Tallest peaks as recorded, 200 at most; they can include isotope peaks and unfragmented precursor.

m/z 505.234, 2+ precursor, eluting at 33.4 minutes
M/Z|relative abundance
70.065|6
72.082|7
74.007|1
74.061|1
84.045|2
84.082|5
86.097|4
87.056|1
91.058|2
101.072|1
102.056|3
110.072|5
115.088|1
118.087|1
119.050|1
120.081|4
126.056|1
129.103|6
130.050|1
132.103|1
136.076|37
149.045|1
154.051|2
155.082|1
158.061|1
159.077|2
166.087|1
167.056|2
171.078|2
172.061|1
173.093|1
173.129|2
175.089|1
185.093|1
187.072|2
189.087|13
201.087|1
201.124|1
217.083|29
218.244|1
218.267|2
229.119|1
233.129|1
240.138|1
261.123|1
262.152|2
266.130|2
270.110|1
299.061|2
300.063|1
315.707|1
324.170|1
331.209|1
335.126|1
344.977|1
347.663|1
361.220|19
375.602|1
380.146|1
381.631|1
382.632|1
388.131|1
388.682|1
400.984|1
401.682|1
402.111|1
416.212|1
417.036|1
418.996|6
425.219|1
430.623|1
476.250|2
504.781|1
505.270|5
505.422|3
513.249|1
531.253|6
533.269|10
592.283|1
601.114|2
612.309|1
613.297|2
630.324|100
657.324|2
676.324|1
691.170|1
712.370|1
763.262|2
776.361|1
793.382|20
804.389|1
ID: SEYPGDSRV
Assignment confidence: secure, 99%
PTMs: none
Theoretical neutral mass: 1008.4512 Da
Bonds covered: 6 of 8
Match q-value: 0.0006
From protein: StAR-related lipid transfer protein 9 (STARD9, Q9P2P6)
Residues: 3874-3882
Taxon: Homo sapiens
Neutral mass: 1008.453 Da
Order not fixed by the main ion series: S1-E2, S7-R8
Matched peaks: 630.324 -> y6 | 136.076 -> imm Y | 217.083 -> b2 | 793.382 -> y7 | 361.220 -> y3 | 189.087 -> a2 | 533.269 -> y5 | 72.082 -> imm V | 70.065 -> imm P | 102.056 -> imm E | 613.297 -> y6-17 | 84.045 -> imm E-18 | 476.250 -> y4 | 380.146 -> b3 | 261.123 -> int(YP) | 233.129 -> int(YP-28) | 776.361 -> y7-17 | 612.309 -> y6-18 | 270.110 -> int(PGD) | 118.087 -> y1 | 388.682 -> y7-17(2+) | 155.082 -> int(PG)

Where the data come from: Sample: Homo sapiens. Experimental condition: extract: MHC class I immunoprecipitated peptides. The spectra come from peptides that were not subjected to protease digestion. The peptides were measured on orbitrap.